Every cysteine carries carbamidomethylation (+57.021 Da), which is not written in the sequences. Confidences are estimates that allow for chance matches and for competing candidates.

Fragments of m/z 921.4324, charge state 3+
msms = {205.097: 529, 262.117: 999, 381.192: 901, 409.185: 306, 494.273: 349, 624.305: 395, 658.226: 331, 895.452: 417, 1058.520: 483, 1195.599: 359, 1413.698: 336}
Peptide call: GFGFIAPDDGSADVFAHYSAIAASGYR, strong, 90%
Monoisotopic mass: 2761.2772 Da
Error: -0.7 ppm
Intensity explained: 87%
Cleavages seen: 8 of 26
Stretches of unproven order: G1-F2, I5-V14, F15-A16, S19-I21, A22-R27
Annotation: 205.10 b2+ | 262.12 b3+ | 381.19 a4+ | 409.19 b4+ | 624.31 y6+ | 895.45 y9+ | 1058.52 y10+ | 1195.60 y11+ | 1413.70 y13+

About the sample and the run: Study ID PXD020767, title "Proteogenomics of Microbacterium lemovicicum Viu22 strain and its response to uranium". Species of origin: Microbacterium sp. LEw-1055. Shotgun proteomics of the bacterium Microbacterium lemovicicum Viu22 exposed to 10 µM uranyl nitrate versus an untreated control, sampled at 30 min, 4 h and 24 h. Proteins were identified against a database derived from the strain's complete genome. Sample details: strain: Viu22. For digestion, trypsin was used. Tandem mass spectra were obtained on Q Exactive HF.